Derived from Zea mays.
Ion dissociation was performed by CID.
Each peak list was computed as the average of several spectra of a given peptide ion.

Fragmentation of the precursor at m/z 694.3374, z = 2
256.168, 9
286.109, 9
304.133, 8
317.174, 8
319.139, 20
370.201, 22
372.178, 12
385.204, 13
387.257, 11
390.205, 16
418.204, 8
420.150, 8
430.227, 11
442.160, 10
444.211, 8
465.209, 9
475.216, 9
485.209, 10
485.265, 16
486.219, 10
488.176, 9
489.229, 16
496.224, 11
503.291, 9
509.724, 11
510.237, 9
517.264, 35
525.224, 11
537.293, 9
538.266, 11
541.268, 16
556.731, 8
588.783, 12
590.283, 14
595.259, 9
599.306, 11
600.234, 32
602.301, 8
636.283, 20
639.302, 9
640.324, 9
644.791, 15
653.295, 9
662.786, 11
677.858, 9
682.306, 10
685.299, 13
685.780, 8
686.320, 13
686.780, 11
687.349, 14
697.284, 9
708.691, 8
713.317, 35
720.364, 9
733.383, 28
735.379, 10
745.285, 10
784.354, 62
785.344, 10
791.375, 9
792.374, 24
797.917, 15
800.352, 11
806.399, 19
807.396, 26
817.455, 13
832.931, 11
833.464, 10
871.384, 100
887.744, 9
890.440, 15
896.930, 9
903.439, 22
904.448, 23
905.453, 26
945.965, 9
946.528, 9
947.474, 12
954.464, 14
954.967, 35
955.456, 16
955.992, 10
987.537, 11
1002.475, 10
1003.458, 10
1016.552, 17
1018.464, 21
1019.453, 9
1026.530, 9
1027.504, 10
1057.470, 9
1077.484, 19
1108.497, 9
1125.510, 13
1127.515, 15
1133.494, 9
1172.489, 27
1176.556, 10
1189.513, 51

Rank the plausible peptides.
VVGNFSALDYM[Oxidation]R
Reliability: confident, 99%

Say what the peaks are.
* 485.209 = y3
* 600.234 = y4
* 713.317 = y5
* 784.354 = y6
* 871.384 = y7
* 509.724 = y8^2+
* 1189.513 = y10
* 595.259 = y10^2+
* 644.791 = y11^2+
* 370.201 = b4
* 517.264 = b5
* 903.439 = b9
* 304.133 = y2-H2O
* 720.364 = y6-CH4SO
* 807.396 = y7-CH4SO
* 954.464 = y8-CH4SO
* 1125.510 = y10-CH4SO
* 1172.489 = y10-NH3
* 636.283 = y11-NH3^2+
* 319.139 = int GNF
* 418.204 = int VGNF
* 785.344 = y6 isotope
* 904.448 = b9 isotope
* 905.453 = b9 2nd isotope
* 955.456 = y8-CH4SO isotope

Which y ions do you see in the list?
y3, y4, y5, y6, y7, y8, y10 and y11.

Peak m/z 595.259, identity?
The ion y10^2+ gives the peak at m/z 595.259; it corresponds to the last 10 residues (GNFSALDYMR), charge 2+.

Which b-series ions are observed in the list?
b4, b5 and b9.

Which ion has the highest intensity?
m/z 871.384 is assigned as y7, that is, the last 7 residues (SALDYMR), charge 1+.